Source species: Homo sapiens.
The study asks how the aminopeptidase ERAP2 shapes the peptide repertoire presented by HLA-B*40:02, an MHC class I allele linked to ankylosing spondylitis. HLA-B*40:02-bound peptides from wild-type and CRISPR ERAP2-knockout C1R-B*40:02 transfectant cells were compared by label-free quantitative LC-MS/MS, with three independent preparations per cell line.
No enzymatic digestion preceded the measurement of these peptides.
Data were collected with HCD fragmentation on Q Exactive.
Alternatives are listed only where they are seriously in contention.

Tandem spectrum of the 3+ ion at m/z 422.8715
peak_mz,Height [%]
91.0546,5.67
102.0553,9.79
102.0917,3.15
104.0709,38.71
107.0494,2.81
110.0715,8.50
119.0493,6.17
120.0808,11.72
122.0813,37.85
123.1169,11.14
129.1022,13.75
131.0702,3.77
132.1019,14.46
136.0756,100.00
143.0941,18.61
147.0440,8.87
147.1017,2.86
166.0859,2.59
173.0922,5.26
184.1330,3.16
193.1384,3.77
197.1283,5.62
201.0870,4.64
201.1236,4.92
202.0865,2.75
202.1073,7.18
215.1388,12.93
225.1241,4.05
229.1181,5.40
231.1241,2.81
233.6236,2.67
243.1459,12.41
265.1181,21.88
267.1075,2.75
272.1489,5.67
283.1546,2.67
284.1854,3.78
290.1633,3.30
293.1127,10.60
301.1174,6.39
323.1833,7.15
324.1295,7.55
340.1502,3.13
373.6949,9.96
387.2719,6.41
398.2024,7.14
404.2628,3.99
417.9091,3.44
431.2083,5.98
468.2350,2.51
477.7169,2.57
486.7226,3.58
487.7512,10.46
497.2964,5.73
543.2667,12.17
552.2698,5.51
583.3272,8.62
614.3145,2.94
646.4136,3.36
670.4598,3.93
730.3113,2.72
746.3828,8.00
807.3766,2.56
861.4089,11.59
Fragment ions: 132.10 = y1 +L, 398.20 = y3 +HE, 746.38 = y6 +YGK, 373.69 = y6^2, 861.41 = y7 +D, 431.21 = y7^2, 487.75 = y8^2 +L, 552.27 = y9^2 +E, 293.11 = b2 +YE, 283.15 = y5-H2O^2, 543.27 = y9-H2O^2, 265.12 = a2, 201.12 = int. LD-CO, 229.12 = int. LD, 267.11 = int. HE, 323.18 = int. GKH, 102.06 = Imm-E, 110.07 = Imm-H, 136.08 = Imm-Y
Sequence: YELDYGKHEL (99%)
PTMs: none
Calculated mass: 1265.5928 Da
Mass error: -0.1 ppm
Cleavages seen: 6 of 9
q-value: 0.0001
Protein: Tudor domain-containing protein 7 (TDRD7, Q8NHU6)
Residues: 990-999
Organism: Homo sapiens
Measured neutral mass: 1265.593 Da